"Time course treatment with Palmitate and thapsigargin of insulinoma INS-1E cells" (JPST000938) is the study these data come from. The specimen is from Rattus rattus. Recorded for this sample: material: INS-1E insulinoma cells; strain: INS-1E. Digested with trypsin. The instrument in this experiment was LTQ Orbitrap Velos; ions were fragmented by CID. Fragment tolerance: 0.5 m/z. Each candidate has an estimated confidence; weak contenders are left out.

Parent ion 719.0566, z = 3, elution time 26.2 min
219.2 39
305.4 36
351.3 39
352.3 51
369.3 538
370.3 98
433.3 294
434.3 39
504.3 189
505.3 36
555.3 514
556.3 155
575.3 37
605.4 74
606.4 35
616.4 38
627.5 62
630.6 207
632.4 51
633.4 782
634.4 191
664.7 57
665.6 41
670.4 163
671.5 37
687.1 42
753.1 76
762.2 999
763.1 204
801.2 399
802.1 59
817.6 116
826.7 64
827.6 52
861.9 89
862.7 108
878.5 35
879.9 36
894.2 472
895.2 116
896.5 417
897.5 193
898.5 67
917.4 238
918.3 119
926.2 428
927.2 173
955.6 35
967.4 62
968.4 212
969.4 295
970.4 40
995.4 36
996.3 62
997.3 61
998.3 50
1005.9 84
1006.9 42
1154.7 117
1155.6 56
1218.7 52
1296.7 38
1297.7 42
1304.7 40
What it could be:
1) (itraq8)-QAEPPK(itraq8)PEDGEPPR (0.99)
Mods: an iTRAQ 8-plex tag on the N-terminus and an iTRAQ 8-plex tag on K6
Molecular formula: C80[13C]14H151N25[15N]2O30
Theoretical neutral mass: 2154.1531 Da
Error: -2.4 ppm
Share of listed intensity explained: 65%
Bonds covered: 8 of 13
Measured neutral mass: 2154.148 Da
Marked peaks:
  351.3 y3-H2O
  352.3 y3-NH3
  369.3 y3
  370.3 y3 isotope
  433.3 b1
  434.3 b1 isotope
  504.3 b2
  505.3 b2 isotope
  555.3 y5
  556.3 y5 isotope
  605.4 a3
  616.4 b3-NH3
  630.6 b6 2+
  633.4 b3
  634.4 b3 isotope
  670.4 y6
  671.5 y6 isotope
  762.2 y11 2+
  801.2 b9 2+
  817.6 y12-H2O 2+
  826.7 y12 2+
  827.6 b5
  861.9 y13 2+
  878.5 y8-H2O
  894.2 b11 2+
  896.5 y8
  897.5 y8 isotope